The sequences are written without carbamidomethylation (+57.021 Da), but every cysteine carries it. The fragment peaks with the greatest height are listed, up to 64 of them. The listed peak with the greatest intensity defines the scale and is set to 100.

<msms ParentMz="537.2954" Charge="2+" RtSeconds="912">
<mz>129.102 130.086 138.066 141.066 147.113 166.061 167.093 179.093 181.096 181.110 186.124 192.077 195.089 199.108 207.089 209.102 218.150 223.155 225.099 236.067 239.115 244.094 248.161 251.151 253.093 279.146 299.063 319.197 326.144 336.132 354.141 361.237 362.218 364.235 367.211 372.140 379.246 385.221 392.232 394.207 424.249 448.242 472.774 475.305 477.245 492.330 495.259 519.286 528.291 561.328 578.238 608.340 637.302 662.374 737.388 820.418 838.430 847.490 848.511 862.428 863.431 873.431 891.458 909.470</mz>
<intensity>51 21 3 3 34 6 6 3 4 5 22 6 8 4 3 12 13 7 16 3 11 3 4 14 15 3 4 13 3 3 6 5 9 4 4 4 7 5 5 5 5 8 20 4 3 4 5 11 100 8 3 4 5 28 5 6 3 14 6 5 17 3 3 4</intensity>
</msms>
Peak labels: 147.113 is y1 +K; 218.150 is y2 +A; 319.197 is y3 +T; 448.242 is y4 +E; 561.328 is y5 +L; 662.374 is y6 +T; 847.490 is y8 +GK; 424.249 is y8++; 472.774 is y9++ +P; 129.102 is y1-H2O; 130.086 is y1-NH3; 394.207 is b4-H2O; 495.259 is b5-H2O; 608.340 is b6-H2O; 737.388 is b7-H2O; 838.430 is b8-H2O; 909.470 is b9-H2O; 199.108 is a2; 528.291 is precursor-H2O++; 186.124 is int(GK)
Top candidate: EPGKTLETAK
Estimated probability: 99%
Lower-ranked matches: none in contention
Modifications: none | Theoretical neutral mass: 1072.5764 Da | Precursor error: -0.2 ppm | Bond coverage: 8 of 9 | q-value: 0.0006 | Precursor neutral mass: 1072.576 Da | Order not shown by the fragments: G3-K4

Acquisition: The biological source of the sample is Dicentrarchus labrax. Conditions of this sample: material: blood serum. Protease: trypsin. Source instrument: Orbitrap Exploris 480.